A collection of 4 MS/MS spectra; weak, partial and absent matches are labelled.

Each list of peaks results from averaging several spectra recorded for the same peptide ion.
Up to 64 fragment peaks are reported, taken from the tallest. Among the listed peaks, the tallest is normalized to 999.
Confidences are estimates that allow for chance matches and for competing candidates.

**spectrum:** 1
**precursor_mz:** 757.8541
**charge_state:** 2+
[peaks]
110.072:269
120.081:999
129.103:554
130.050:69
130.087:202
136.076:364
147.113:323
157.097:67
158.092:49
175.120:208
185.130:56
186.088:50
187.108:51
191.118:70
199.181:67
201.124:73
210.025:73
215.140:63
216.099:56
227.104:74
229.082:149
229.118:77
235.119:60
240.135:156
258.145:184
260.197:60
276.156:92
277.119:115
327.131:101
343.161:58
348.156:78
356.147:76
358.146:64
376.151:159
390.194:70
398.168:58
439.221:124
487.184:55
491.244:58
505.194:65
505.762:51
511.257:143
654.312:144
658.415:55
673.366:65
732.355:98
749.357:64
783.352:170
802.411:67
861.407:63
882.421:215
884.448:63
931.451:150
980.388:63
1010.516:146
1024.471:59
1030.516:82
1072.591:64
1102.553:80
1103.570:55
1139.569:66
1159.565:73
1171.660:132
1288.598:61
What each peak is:
mz,ion
147.113,y1 +K
276.156,y2 +E
439.221,y3 +Y
654.312,y5 +SQ
783.352,y6 +E
882.421,y7 +V
1010.516,y8 +K
505.762,y8^2
1139.569,y9 +E
229.082,b2 +(fo)-AE
376.151,b3 +F
505.194,b4 +E
732.355,b6 +KV
861.407,b7 +E
129.103,y1-H2O
130.087,y1-NH3
258.145,y2-H2O
487.184,b4-H2O
348.156,a3
201.124,int(VE-CO)
216.099,int(SQ)
229.118,int(VE)
277.119,int(EF)
120.081,F immonium
136.076,Y immonium
Proposed peptides:
1. (fo)-AEFEKVESQYEK	high, 99%
Mods: formylation on the N-terminus
Bond coverage: 9 of 11
Source protein: Uncharacterized protein YahO (yahO, P75694)
Location: 28-39
Taxon: Escherichia coli
Order not fixed by the main ion series: A1-E2, S8-Q9

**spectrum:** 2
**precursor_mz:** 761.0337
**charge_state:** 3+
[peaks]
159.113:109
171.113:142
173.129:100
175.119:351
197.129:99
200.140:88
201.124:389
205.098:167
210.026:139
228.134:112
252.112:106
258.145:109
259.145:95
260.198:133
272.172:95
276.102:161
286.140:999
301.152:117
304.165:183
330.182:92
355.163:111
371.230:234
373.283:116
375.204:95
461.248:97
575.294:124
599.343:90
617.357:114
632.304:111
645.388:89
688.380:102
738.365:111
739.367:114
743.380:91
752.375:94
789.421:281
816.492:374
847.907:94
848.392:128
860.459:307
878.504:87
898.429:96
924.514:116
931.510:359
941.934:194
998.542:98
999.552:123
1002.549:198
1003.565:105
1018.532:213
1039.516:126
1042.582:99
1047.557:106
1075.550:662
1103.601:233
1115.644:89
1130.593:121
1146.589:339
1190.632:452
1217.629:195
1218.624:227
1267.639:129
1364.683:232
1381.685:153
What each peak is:
mz,ion
260.198,y2 +IK
373.283,y3 +L
617.357,y5 +ED
816.492,y7 +AK
931.510,y8 +D
1002.549,y9 +A
1103.601,y10 +T
1190.632,y11 +S
1364.683,y12 +M(carb)
847.907,y15^2 +SNE
898.429,y16^2 +T
941.934,y17^2 +S
171.113,b2 +IG
286.140,b3 +D
599.343,y5-H2O
738.365,y13-H2O^2
258.145,a3
1003.565,y9 13C
Proposed peptides:
1. IGDISTSNEM(carb)STADAKEDLIK	high, 99%
Mods: carbamylation on M10
Bond coverage: 14 of 20
Source protein: Uncharacterized protein YahO (yahO, P75694)
Location: 40-60
Taxon: Escherichia coli
Order not fixed by the main ion series: I1-G2, S7-E9, A15-K16, E17-D18, I20-K21

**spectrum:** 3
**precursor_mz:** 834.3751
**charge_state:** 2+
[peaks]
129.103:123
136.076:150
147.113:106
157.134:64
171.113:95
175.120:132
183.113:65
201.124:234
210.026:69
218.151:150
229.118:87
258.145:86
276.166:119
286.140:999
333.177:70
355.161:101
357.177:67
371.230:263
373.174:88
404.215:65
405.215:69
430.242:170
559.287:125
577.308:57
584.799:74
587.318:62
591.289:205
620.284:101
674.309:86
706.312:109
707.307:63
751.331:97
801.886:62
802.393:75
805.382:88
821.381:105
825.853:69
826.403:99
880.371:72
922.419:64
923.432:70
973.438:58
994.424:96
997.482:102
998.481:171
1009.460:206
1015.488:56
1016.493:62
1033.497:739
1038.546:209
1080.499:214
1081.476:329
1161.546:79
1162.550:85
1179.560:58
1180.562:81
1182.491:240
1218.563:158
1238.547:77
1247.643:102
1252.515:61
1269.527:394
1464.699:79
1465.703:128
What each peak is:
mz,ion
147.113,y1 +K
218.151,y2 +A
333.177,y3 +D
404.215,y4 +A
620.284,y6 +S(fo)T
751.331,y7 +M
880.371,y8 +E
994.424,y9 +N
1182.491,y11 +TS
1269.527,y12 +S
171.113,b2 +IG
286.140,b3 +D
129.103,y1-H2O
201.124,y2-NH3
1252.515,y12-NH3
258.145,a3
825.853,parent-NH3^2
373.174,int(GDIS)
Proposed peptides:
1. IGDISTSNEMS(fo)TADAK	medium, 70%
2. IGDISTSNEMST(fo)ADAK	very low, 25%
These differ only in where the modification sits.
Source protein: Uncharacterized protein YahO (yahO, P75694)
Location: 40-55
Taxon: Escherichia coli

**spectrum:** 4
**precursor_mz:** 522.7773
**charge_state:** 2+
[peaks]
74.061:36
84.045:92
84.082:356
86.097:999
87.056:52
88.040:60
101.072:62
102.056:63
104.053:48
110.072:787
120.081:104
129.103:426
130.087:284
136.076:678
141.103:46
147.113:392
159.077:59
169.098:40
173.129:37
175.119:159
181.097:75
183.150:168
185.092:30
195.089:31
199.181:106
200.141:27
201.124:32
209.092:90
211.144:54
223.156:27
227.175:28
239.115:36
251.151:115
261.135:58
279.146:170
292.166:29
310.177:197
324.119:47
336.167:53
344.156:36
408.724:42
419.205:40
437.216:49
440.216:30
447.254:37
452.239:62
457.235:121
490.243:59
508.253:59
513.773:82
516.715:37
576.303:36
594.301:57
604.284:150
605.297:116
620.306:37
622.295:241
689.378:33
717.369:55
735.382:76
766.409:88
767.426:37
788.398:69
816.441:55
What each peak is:
mz,ion
147.113,y1 +K
310.177,y2 +Y
766.409,y7
452.239,y8^2 +H
279.146,b2 +(fo)-IH
336.167,b3 +G
437.216,b4 +T
508.253,b5 +A
622.295,b6 +N
735.382,b7 +I
129.103,y1-H2O
130.087,y1-NH3
292.166,y2-H2O
261.135,b2-H2O
419.205,b4-H2O
490.243,b5-H2O
604.284,b6-H2O
717.369,b7-H2O
251.151,a2
594.301,a6
513.773,parent-H2O^2
159.077,int(GT)
195.089,int(HG)
344.156,int(GTAN)
74.061,T immonium
84.082,K-NH3 immonium
86.097,L/I immonium
87.056,N immonium
110.072,H immonium
136.076,Y immonium
605.297,b6-H2O 13C
Proposed peptides:
1. (fo)-IHGTANIYK	high, 99%
Mods: formylation on the N-terminus
Bond coverage: 8 of 8
Source protein: Uncharacterized protein YahO (yahO, P75694)
Location: 81-89
Taxon: Escherichia coli
Order not fixed by the main ion series: none

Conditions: The origin of the sample is Escherichia coli. Fragmentation = HCD.